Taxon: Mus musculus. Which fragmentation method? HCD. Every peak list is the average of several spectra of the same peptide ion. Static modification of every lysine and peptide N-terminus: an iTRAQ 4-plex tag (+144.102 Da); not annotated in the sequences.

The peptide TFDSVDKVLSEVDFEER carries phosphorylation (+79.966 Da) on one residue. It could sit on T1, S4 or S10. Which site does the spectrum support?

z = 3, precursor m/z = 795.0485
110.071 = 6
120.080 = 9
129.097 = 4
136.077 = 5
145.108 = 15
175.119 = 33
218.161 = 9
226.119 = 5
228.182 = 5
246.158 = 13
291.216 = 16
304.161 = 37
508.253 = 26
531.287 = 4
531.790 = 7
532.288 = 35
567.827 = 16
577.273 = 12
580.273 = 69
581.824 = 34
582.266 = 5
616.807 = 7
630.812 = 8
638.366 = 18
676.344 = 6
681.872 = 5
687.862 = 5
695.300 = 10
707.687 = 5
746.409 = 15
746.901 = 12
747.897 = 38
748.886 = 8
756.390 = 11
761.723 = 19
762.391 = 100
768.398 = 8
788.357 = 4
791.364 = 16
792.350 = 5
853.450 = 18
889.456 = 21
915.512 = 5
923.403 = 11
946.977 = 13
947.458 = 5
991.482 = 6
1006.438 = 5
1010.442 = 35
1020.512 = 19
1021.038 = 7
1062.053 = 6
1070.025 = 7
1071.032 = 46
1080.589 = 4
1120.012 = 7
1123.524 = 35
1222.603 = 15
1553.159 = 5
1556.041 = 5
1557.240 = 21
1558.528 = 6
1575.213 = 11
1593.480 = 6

With the modification at S4, the peptide reads TFDS[+79.9663]VDKVLSEVDFEER. Ion evidence (b1 at 246.158 and b3 at 508.253) fits S4, not T1. Placement on S4 fits y11^2+ at 747.897, y8 at 1010.442 and y9 at 1123.524; placement on S10 does not.

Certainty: 99%
Interpreted peaks:
ion	m/z
p-98^3+	762.391
y4	580.273
y11^2+	747.897
y2	304.161
y9	1123.524
b7-98^2+	532.288
y8	1010.442
b8-98^2+	581.824
y1	175.119
b3	508.253
y14-98^2+	889.456
y16-98^2+	1020.512
b9-98^2+	638.366
b13-98^2+	853.450
b6-98	791.364
y10	1222.603
b11-98^2+	746.409
intact tag	145.108
y15-98^2+	946.977
b1	246.158
b11-98^2+ M+1	746.901
b4-98	577.273
y7	923.403
y5	695.300
Imm-F	120.080
a1	218.161
b8^2+	630.812
b5-98	676.344
b10-98^2+	681.872